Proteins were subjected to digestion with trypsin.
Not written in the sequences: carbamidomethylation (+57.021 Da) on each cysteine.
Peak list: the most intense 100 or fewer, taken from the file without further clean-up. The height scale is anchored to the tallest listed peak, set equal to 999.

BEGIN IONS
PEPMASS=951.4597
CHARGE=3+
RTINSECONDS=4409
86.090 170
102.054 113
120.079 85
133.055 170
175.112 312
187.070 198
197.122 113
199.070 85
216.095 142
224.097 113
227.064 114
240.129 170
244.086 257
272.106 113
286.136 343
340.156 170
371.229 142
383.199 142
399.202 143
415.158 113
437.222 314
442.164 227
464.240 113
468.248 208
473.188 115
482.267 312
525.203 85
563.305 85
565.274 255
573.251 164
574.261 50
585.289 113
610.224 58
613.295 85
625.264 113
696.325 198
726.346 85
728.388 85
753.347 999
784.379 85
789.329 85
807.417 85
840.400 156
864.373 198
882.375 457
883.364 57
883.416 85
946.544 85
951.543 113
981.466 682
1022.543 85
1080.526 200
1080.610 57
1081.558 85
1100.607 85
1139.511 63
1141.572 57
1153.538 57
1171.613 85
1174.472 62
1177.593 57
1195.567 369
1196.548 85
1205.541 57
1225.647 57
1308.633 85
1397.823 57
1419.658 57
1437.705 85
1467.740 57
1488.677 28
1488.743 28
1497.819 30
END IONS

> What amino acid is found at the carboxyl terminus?
R, arginine.

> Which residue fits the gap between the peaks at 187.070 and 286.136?
The interval measures 99.066 and matches valine (V), residue mass 99.068.

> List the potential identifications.
EGVITVEDGTGLEDELDVVEGMQFDR
Est. probability: 90%
Could also be: EGVITVEDGTGLQDELDVVEGMQFDR via the M+1 peak 5%
Different peptides fit this precursor.

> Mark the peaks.
753.347  y_6
981.466  y_8
882.375  y_7
1195.567  y_10
286.136  b_3
437.222  y_3
482.267  b_5-18
565.274  y_4
1080.526  y_9
187.070  b_2
696.325  y_5
864.373  y_7-18
340.156  y_5-17^2
371.229  internal-GVIT
473.188  internal-DELD
102.054  a_1
1308.633  y_11
120.079  imm(F)
728.388  b_7
1171.613  b_12
1437.705  y_12
883.364  y_7+i
1153.538  b_12-18
1177.593  y_10-18
1419.658  y_12-18

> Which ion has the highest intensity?
Peak m/z 753.347 -> y_6: the last 6 residues (GMQFDR), charge 1+.

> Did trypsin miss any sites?
No missed sites.

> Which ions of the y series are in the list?
y3, y4, y5, y6, y7, y8, y9, y10, y11 and y12.

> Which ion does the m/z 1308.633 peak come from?
The peak at m/z 1308.633 comes from y_11, that is, the last 11 residues (LDVVEGMQFDR), charge 1+.